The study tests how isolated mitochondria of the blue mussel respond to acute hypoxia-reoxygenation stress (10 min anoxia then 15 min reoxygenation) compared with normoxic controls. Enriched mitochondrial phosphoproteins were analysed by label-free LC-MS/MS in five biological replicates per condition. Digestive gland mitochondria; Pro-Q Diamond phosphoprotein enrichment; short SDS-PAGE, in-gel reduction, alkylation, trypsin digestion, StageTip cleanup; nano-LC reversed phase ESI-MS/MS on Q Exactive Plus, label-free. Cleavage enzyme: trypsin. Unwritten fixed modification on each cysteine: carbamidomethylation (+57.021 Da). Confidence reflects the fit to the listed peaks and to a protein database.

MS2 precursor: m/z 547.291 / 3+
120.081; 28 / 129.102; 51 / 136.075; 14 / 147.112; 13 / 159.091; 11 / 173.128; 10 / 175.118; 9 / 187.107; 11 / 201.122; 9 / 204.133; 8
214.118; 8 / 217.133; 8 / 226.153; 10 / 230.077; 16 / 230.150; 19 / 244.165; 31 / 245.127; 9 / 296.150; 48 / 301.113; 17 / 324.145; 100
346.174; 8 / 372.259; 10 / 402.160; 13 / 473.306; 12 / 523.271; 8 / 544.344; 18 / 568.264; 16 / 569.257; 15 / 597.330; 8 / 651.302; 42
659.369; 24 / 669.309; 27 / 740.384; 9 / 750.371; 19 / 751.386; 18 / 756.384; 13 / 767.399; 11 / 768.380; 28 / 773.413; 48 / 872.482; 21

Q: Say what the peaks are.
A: 147.112: y1 | 244.165: y2 | 372.259: y3 | 473.306: y4 | 544.344: y5 | 659.369: y6 | 773.413: y7 | 872.482: y8 | 324.145: b2 | 568.264: b4 | 669.309: b5 | 768.380: b6 | 129.102: y1-H2O | 226.153: y2-H2O | 756.384: y7-NH3 | 651.302: b5-H2O | 750.371: b6-H2O | 296.150: a2 | 740.384: a6 | 173.128: int(TV-CO) | 201.122: int(TV) | 214.118: int(VN) | 217.133: int(PF-CO) | 230.077: int(ND) | 230.150: int(TK) | 245.127: int(PF) | 301.113: int(NDA) | 346.174: int(PFT) | 402.160: int(NDAT) | 120.081: imm. F | 159.091: imm. W

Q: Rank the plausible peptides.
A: HWPFTVVNDATKPK
How sure: almost certain, 99%
Other contenders: none found

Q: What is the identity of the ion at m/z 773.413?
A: Peak m/z 773.413 -> y7: the last 7 residues (NDATKPK), charge 1+.

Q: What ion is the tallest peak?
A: mz=324.145; ion=b2; description=the first 2 residues (HW), charge 1+

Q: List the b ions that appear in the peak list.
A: b2, b4, b5 and b6.

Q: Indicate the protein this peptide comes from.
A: HSPA1s (MEDL_58909, A0A8S3UNB4), residues 259 to 272; the same sequence is also encoded elsewhere (other genes: 1).